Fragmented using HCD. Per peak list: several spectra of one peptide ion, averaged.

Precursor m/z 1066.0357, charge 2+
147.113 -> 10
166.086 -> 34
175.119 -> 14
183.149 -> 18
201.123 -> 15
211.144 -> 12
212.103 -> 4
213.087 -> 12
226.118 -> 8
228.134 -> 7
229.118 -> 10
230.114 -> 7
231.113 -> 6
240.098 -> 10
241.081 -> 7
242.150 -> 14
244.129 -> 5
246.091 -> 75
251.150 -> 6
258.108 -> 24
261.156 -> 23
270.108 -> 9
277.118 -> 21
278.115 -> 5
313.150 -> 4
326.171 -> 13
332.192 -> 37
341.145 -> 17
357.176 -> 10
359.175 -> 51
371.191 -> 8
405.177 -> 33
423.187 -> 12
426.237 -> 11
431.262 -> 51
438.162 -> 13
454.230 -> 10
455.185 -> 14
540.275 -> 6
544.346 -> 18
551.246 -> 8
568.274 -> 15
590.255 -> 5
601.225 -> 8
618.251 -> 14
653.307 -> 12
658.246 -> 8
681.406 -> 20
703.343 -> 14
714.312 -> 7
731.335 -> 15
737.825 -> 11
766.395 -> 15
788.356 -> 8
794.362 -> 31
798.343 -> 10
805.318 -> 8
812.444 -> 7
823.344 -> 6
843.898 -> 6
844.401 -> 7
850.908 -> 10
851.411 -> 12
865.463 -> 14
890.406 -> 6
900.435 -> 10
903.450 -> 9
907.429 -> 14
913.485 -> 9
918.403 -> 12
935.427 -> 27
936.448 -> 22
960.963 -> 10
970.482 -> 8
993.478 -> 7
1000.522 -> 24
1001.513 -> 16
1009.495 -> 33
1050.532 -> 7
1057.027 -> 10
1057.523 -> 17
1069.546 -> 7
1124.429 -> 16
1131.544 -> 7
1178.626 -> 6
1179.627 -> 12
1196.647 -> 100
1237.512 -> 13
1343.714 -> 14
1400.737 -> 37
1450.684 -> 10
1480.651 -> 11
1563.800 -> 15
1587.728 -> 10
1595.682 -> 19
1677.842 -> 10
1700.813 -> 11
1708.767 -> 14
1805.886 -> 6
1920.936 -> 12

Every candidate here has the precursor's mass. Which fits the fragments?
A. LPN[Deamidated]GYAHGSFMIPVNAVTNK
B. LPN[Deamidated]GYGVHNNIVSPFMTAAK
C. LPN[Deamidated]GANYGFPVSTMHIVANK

The answer is C.

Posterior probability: 99%
Annotated peaks: 1196.647 y11, 431.262 y4, 332.192 y3, 1400.737 y13, 1009.495 y19²⁺, 794.362 b15²⁺, 935.427 b9, 1000.522 y9, 261.156 y2, 681.406 y6, 544.346 y5, 183.149 a2, 1057.523 prec-NH3²⁺, 341.145 internal PN[Deamidated]GA, 1001.513 y9 iso1, 1563.800 y14, 568.274 b6, 731.335 b7, 907.429 a9, 703.343 a7, 1343.714 y12, 455.185 internal PN[Deamidated]GAN, 618.251 internal PN[Deamidated]GANY, 326.171 b3, 1920.936 y18, 213.087 internal PN[Deamidated], 918.403 b9-NH3, 851.411 b16²⁺ iso1, 1179.627 y11-NH3, 653.307 internal PVSTMH, 211.144 b2, 1700.813 b16, 426.237 a5, 1677.842 y15, 147.113 y1, 1057.027 prec-H2O²⁺, 454.230 b5, 1587.728 b15, 850.908 b16²⁺, 900.435 b17²⁺, 960.963 y18²⁺, 913.485 y8, 270.108 internal PN[Deamidated]G, 903.450 y17²⁺, 788.356 b8, 551.246 b6-NH3, 812.444 y7, 1131.544 b11, 714.312 b7-NH3, 251.150 internal HI, 540.275 a6, 1805.886 y17, 1178.626 y11-H2O, 278.115 internal NY, 244.129 y2-NH3